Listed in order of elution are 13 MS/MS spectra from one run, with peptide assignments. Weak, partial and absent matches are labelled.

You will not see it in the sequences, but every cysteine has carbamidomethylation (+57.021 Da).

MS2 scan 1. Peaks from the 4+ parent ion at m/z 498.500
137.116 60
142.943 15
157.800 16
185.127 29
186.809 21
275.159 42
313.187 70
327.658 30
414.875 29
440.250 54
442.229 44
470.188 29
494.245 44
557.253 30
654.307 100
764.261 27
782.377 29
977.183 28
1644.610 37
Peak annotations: 185.127 = y_1, 313.187 = y_2, 442.229 = y_3, 557.253 = y_4, 654.307 = y_5, 327.658 = y_5 2+, 440.250 = b_4, 494.245 = precursor-NH3 4+, 470.188 = internal PDEQ
Top hit: R[Label:13C(6)15N(4)]SVSHGSNHTQK[Label:13C(6)15N(2)]PDEQR[Label:13C(6)15N(4)]
Assignment confidence: 0.90
Alternatives: -
Molecular formula: C60[13C]18H127N21[15N]10O29; Monoisotopic mass: 1989.9723 Da; Residues the ladder does not order: R1-S4, H5-K12

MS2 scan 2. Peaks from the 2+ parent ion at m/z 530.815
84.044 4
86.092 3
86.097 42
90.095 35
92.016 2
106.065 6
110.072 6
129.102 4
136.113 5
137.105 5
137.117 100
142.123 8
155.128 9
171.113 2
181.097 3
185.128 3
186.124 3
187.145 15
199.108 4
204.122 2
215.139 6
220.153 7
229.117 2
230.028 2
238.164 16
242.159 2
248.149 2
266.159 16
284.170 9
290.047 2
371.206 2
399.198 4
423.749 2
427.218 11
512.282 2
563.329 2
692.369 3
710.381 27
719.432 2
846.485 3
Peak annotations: 155.128 = y_1, 284.170 = y_2, 399.198 = y_3, 512.282 = y_4, 710.381 = y_6, 846.485 = y_7, 423.749 = y_7 2+, 215.139 = b_2, 137.117 = y_1-H2O, 266.159 = y_2-H2O, 692.369 = y_6-H2O, 187.145 = a_2, 427.218 = internal PTID, 84.044 = imm E-H2O, 86.097 = imm L/I
Top hit: ITK[Label:13C(6)15N(2)]PTIDEK[Label:13C(6)15N(2)]
Assignment confidence: 0.99
Alternatives: -
Molecular formula: C34[13C]12H81N7[15N]4O16; Monoisotopic mass: 1059.6147 Da; Residues the ladder does not order: I1-T2, P4-T5

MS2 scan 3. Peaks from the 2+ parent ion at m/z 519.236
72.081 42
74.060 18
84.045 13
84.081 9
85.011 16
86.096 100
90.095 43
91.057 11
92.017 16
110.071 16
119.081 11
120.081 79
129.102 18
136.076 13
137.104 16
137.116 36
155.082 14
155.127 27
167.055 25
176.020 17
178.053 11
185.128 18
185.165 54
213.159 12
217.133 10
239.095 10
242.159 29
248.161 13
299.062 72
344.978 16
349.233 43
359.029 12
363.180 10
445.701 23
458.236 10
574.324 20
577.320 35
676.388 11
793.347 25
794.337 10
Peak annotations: 155.127 = y_1, 242.159 = y_2, 458.236 = y_4, 793.347 = y_7, 445.701 = y_8 2+, 137.116 = y_1-H2O, 217.133 = a_2, 84.045 = imm E-H2O, 120.081 = imm F, 136.076 = imm Y
Top hit: FPGYDSESK[Label:13C(6)15N(2)]
Assignment confidence: 0.80
Alternatives: something else, probability 0.20

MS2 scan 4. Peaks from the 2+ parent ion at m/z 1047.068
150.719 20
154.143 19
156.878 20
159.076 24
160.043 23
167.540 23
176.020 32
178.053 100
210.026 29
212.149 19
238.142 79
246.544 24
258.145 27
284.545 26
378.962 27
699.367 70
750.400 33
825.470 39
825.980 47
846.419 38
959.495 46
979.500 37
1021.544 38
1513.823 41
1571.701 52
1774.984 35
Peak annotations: 212.149 = y_2, 750.400 = y_7, 1021.544 = y_10, 1513.823 = y_14, 825.470 = y_15 2+, 159.076 = b_2, 258.145 = b_3, 846.419 = b_8, 959.495 = b_9, 699.367 = b_7-H2O
Top hit: SAVADK[Label:13C(6)15N(2)]HELLSLASSNHLGK[Label:13C(6)15N(2)]
Assignment confidence: 0.90
Alternatives: -
Molecular formula: C77[13C]12H149N23[15N]4O30; Monoisotopic mass: 2092.1248 Da; Residues the ladder does not order: S1-A2, A4-D5, H7-E8, S11-A13, S14-L18, G19-K20

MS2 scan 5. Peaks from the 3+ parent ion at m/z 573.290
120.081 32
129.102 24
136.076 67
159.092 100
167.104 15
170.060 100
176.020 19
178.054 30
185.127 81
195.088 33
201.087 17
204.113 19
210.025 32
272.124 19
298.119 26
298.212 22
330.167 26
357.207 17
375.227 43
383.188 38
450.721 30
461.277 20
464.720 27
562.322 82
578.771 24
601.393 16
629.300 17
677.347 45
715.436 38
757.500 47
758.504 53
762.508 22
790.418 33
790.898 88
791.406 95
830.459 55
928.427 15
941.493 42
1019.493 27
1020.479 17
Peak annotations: 185.127 = y_1, 461.277 = y_3, 562.322 = y_4, 677.347 = y_5, 790.418 = y_6, 790.898 = y_12 2+, 195.088 = b_2, 383.188 = b_6 2+, 928.427 = b_7, 464.720 = b_7 2+, 578.771 = b_9 2+, 629.300 = b_10 2+, 330.167 = y_5-H2O 2+, 120.081 = imm F, 136.076 = imm Y, 791.406 = y_12 2+ isotope
Top hit: HGFR[Label:13C(6)15N(4)]QEYLDTLYR[Label:13C(6)15N(4)]
Assignment confidence: 0.99
Alternatives: -
Molecular formula: C65[13C]12H112N14[15N]8O22; Monoisotopic mass: 1716.8487 Da; Residues the ladder does not order: F3-E6, L11-Y12

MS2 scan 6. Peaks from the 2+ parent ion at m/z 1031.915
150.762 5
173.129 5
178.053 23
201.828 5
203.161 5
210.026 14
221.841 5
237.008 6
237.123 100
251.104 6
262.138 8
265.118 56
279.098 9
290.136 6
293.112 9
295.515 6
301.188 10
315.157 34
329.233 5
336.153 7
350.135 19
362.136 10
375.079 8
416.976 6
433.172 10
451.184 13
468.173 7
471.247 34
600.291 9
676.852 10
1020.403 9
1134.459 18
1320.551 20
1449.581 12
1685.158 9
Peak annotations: 315.157 = y_2, 471.247 = y_4, 600.291 = y_5, 1020.403 = y_8, 1134.459 = y_9, 1320.551 = y_11, 1449.581 = y_12, 265.118 = b_2, 336.153 = b_3, 451.184 = b_4, 433.172 = b_4-H2O, 237.123 = a_2, 251.104 = internal DY-CO, 279.098 = internal DY, 293.112 = internal YE, 350.135 = internal YAD
Top hit: TYADYESVNECMEGVCK[Label:13C(6)15N(2)]
Assignment confidence: 0.99
Alternatives: -
Molecular formula: C78[13C]6H127N19[15N]2O33S3; Monoisotopic mass: 2061.8209 Da; Residues the ladder does not order: T1-Y2, S7-V8, E10-M12, G14-V15, C16-K17

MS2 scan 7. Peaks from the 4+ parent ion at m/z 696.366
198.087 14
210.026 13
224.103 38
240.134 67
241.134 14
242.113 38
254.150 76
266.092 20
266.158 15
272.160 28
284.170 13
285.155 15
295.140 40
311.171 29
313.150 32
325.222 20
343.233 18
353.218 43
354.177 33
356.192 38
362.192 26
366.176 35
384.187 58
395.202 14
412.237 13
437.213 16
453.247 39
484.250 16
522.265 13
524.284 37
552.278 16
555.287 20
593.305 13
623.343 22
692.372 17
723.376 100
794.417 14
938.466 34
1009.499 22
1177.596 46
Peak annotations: 284.170 = y_2, 484.250 = y_4, 555.287 = y_5, 723.376 = y_7, 362.192 = y_7 2+, 794.417 = y_8, 938.466 = y_10, 1009.499 = y_11, 1177.596 = y_13, 272.160 = b_3, 266.158 = y_2-H2O, 395.202 = y_3-H2O, 254.150 = b_3-H2O, 353.218 = b_4-H2O, 224.103 = internal PGS-H2O, 240.134 = internal AAP, 242.113 = internal PGS, 285.155 = internal GGAV, 311.171 = internal AAPA, 313.150 = internal APGS, 354.177 = internal PAGGA, 384.187 = internal PGSAA, 453.247 = internal PAGGAV
Top hit: LASVPAGGAVAVSAAPGSAAPAAGSAPAAAEEK[Label:13C(6)15N(2)]
Assignment confidence: 0.90
Alternatives: -
Molecular formula: C113[13C]6H196N32[15N]2O42; Monoisotopic mass: 2781.4388 Da; Residues the ladder does not order: L1-S3, V4-A20, P21-A22, G24-S25, P27-A28, A30-E31, E32-K33

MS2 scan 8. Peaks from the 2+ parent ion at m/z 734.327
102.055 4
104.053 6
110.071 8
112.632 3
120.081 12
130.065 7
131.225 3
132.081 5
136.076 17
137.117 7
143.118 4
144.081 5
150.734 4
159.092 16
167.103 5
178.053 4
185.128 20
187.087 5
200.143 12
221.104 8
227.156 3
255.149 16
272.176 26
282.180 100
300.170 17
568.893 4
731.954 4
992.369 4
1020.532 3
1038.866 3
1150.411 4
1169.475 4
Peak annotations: none
Top hit: none found

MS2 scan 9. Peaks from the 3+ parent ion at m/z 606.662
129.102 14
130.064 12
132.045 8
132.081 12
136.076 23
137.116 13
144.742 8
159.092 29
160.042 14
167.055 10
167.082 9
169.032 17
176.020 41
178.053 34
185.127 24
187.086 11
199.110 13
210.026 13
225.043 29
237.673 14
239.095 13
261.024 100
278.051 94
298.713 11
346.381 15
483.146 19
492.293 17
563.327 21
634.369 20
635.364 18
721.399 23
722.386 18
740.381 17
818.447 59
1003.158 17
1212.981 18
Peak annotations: 185.127 = y_1, 492.293 = y_4, 563.327 = y_5, 634.369 = y_6, 721.399 = y_7, 818.447 = y_8, 740.381 = b_7, 167.082 = b_2-H2O, 159.092 = imm W
Top hit: SPGAQLWLFPSAAGLHR[Label:13C(6)15N(4)]
Assignment confidence: 0.90
Alternatives: -
Molecular formula: C78[13C]6H126N20[15N]4O21; Monoisotopic mass: 1816.9612 Da; Residues the ladder does not order: S1-W7, L8-F9, G14-H16

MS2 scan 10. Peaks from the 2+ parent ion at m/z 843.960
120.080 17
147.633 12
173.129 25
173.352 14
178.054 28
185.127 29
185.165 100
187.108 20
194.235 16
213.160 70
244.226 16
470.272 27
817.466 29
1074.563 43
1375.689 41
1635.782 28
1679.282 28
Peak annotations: 185.127 = y_1, 470.272 = y_3, 817.466 = y_6, 1074.563 = y_8, 1375.689 = y_11, 213.160 = b_2, 185.165 = a_2, 187.108 = internal VS, 120.080 = imm F
Top hit: VIVSDVQESFIWVR[Label:13C(6)15N(4)]
Assignment confidence: 0.90
Alternatives: -
Molecular formula: C72[13C]6H121N15[15N]4O22; Monoisotopic mass: 1685.9016 Da; Residues the ladder does not order: V1-I2, S4-V6, Q7-E8, S9-I11, W12-V13

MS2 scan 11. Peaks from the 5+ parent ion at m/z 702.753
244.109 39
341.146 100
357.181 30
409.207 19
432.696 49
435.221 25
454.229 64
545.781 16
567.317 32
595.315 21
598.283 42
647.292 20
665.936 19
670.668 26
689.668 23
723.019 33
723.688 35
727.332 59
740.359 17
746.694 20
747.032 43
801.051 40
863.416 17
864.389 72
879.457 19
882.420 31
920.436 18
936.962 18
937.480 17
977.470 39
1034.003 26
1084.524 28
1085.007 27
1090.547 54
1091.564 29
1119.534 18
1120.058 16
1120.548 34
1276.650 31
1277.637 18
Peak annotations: 435.221 = y_3, 598.283 = y_4, 727.332 = y_5, 864.389 = y_6, 432.696 = y_6 2+, 977.470 = y_7, 1090.547 = y_8, 545.781 = y_8 2+, 595.315 = y_9 2+, 1276.650 = y_10, 723.019 = y_18 3+, 1119.534 = y_19 2+, 746.694 = y_19 3+, 801.051 = y_20 3+, 244.109 = internal GW, 341.146 = internal PNE, 454.229 = internal PNEL, 567.317 = internal PNELI, 747.032 = y_19 3+ isotope
Top hit: VSPNELILGWYATGHDITEHSVLIHEYYSR[Label:13C(6)15N(4)]
Assignment confidence: 0.90
Alternatives: -
Molecular formula: C154[13C]6H235N37[15N]4O48; Monoisotopic mass: 3508.7291 Da; Residues the ladder does not order: V1-W10, T13-H20, Y28-R30

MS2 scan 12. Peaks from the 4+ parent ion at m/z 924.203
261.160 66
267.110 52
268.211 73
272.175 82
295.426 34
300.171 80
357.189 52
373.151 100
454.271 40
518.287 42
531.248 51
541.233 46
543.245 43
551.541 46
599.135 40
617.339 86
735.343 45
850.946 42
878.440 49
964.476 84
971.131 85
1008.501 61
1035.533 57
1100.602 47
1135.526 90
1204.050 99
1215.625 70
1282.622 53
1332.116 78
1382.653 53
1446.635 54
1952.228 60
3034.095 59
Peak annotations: 268.211 = y_2, 454.271 = y_4, 617.339 = y_5, 964.476 = y_8, 1100.602 = y_9, 1215.625 = y_10, 1332.116 = y_23 2+, 300.171 = y_5-H2O 2+, 541.233 = b_5-H2O, 357.189 = internal GWI, 373.151 = internal EGW
Top hit: SVEGWILFVTGVHEEATEEDIHDK[Label:13C(6)15N(2)]FAEYGEIK[Label:13C(6)15N(2)]
Assignment confidence: 0.60
Alternatives: something else, probability 0.40

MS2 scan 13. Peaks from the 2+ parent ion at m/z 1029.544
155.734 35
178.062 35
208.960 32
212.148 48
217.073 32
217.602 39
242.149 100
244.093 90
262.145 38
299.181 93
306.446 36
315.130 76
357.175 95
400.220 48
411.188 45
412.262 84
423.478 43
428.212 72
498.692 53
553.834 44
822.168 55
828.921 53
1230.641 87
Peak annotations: 212.148 = y_2, 299.181 = y_3, 412.262 = y_4, 1230.641 = y_11, 242.149 = b_2, 357.175 = b_3, 428.212 = b_4, 411.188 = b_4-NH3, 400.220 = a_4, 244.093 = internal QD, 315.130 = internal QDA
Top hit: IQDALSTVLQYAEDVLSGK[Label:13C(6)15N(2)]
Assignment confidence: 0.90
Alternatives: -
Molecular formula: C84[13C]6H148N20[15N]2O32; Monoisotopic mass: 2057.0772 Da; Residues the ladder does not order: I1-Q2, L5-V8, L9-V15, G18-K19

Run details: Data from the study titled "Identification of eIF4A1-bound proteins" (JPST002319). In terms of species, the sample is from Homo sapiens. Recorded for this sample: strain: HEK293; material: cells; extract: streptavidin pulldown; silac mix: light naive cells vs heavy SBP-tagged eIF4A1-expressing cells. enzyme=trypsin. Instrument = Q Exactive.